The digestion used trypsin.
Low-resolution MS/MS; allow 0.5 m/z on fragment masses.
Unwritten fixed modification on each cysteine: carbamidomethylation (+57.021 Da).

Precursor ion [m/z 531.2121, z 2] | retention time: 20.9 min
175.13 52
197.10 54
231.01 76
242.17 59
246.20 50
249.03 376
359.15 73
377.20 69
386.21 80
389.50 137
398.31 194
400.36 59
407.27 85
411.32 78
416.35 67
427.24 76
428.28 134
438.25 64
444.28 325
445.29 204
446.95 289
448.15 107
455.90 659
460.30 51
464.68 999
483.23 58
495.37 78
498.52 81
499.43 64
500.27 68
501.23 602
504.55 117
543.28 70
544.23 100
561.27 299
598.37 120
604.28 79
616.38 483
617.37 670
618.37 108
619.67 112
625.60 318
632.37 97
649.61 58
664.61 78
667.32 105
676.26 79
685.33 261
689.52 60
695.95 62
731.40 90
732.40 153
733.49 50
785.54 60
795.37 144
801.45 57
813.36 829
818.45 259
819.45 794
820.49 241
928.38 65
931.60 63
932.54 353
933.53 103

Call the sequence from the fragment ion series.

Charge 2+ and m/z 531.2121 put the neutral mass of the precursor at 1060.410 Da.

Take water plus a proton (19.018) as the start and read the y series from the C-terminus:
y2 249.03: +230.01 = possibly D + D, or E + T, or M + V
y3 377.20: +128.17 = K/Q
y5 561.27: +184.07 = possibly A + L/I, or P + S
y6 676.26: +114.99 = D
y7 813.36: +137.10 = H
Subtract the last y ion from the whole peptide (MH+): 248.06 = possibly F + T, or M(+15.99) + T

For the b series, read from the N-terminus and start from a proton (1.007):
b? 386.21: +385.20 = an unresolved gap
b? 501.23: +115.02 = D
b? 598.37: +97.14 = P
b? 685.33: +86.96 = S
b? 928.38: +243.05 = possibly D + K/Q, or E + N, or G + W, or R + S
MH+ - H2O - last b ion: 115.03 = D

b 928.38 plus y 249.03 differs from the neutral mass plus two protons by 114.99 = D

Reading, N- to C-terminus: <248.06>HDPS(K/Q)DD (unresolved stretches are given as masses).

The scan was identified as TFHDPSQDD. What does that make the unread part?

TF weighs 248.116, for the gap of 248.06.
Whole peptide: calculated 1060.410 Da, measured 1060.410.

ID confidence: very strong
Matched peaks: {"249.03": "y2", "359.15": "y3-H2O", "377.20": "y3", "386.21": "b3", "398.31": "y7-H2O^2+ or b7-H2O^2+", "407.27": "y7^2+ or b7^2+", "464.68": "b8^2+", "483.23": "b4-H2O", "501.23": "b4", "543.28": "y5-H2O", "544.23": "y5-NH3", "561.27": "y5", "598.37": "b5", "667.32": "b6-H2O", "676.26": "y6", "685.33": "b6", "795.37": "b7-H2O", "813.36": "y7", "928.38": "b8"}